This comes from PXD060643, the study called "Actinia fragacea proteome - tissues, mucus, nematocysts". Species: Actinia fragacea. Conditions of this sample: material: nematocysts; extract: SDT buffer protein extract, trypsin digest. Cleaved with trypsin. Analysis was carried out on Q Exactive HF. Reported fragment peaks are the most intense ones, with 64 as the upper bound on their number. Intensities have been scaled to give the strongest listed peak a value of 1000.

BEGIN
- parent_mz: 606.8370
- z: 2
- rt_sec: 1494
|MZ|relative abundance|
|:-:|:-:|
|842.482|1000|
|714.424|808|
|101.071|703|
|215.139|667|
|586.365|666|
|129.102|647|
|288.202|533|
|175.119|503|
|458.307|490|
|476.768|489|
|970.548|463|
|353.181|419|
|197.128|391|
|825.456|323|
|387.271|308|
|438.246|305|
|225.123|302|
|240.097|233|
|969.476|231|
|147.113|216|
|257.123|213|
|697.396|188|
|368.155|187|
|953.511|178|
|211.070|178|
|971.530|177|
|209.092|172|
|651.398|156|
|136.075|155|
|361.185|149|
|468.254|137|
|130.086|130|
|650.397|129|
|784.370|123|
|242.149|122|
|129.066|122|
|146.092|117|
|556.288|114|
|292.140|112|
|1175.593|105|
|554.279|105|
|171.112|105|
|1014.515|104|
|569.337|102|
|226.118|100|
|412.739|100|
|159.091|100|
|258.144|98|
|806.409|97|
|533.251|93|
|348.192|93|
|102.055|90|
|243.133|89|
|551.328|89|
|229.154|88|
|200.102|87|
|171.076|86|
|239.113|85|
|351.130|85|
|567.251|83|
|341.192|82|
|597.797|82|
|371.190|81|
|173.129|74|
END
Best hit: ELQQQQAVLR (0.99)
Modified residues: none
Elemental formula: C51H89N17O17
Monoisotopic mass: 1211.6622 Da
Precursor mass error: -2.3 ppm
Matched intensity: 57%
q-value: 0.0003
Protein: Heterogeneous nuclear ribonucleoprotein D-like isoform X1 (LOC116293308, A0A6P8HNI8)
Fragment annotation:
842.48 → y7
714.42 → y6
101.07 → imm Q
215.14 → a2
586.37 → y5
288.20 → y2
175.12 → y1
458.31 → y4
970.55 → y8
353.18 → b3-18
825.46 → y7-17
387.27 → y3
225.12 → b2-18
257.12 → internal QQ
697.40 → y6-17
953.51 → y8-17
242.15 → internal LQ
171.11 → internal AV
569.34 → y5-17
102.06 → a1
243.13 → b2
200.10 → internal QA
371.19 → b3